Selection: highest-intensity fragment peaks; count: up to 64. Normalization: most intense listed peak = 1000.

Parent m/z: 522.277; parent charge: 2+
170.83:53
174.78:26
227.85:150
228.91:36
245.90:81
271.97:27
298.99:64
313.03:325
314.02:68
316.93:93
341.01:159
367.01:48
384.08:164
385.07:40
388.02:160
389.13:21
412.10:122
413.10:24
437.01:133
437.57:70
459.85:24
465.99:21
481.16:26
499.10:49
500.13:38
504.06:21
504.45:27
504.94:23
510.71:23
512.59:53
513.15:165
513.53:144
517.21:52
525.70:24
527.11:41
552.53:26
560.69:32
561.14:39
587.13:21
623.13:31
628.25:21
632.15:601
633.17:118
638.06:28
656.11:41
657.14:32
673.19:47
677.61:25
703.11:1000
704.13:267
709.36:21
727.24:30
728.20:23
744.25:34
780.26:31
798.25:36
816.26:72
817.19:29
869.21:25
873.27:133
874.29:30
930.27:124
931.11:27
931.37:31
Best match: LGGLADEAAAR
Match confidence: firm
Runners-up: none
Mods: none
Explained intensity: 77%
Cleavages seen: 10 of 10
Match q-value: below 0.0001
Neutral mass: 1042.539 Da
What each peak is:
703.11  y7
632.15  y6
313.03  a4
704.13  y7 13C
513.15  prec-H2O(2+)
384.08  a5
388.02  y4
341.01  b4
227.85  b3
437.01  y9(2+)
873.27  y9
930.27  y10
412.10  b5
633.17  y6 13C
316.93  y3
245.90  y2
816.26  y8
298.99  y3-H2O
170.83  b2
527.11  b6
656.11  b7
780.26  b9-H2O
874.29  y9 13C
727.24  b8
817.19  y8 13C
638.06  b7-H2O
931.11  y10 13C
869.21  b10
413.10  b5 13C
389.13  y4 13C

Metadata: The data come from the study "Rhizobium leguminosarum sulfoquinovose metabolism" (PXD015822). The sample material stems from Rhizobium cf. leguminosarum. Whole-cell lysates in SDS buffer, acetone precipitation, urea/thiourea resuspension, TCEP reduction, chloroacetamide alkylation, overnight trypsin digestion, C18 StageTip cleanup; label-free DDA on LTQ Orbitrap Elite. Conditions of this sample: material: whole cell lysate; treatment: sulfoquinovose. Protein digestion was performed with trypsin. Note that the data were acquired on LTQ Orbitrap Elite with CID fragmentation. Expect fragment mass errors of up to 0.5 m/z.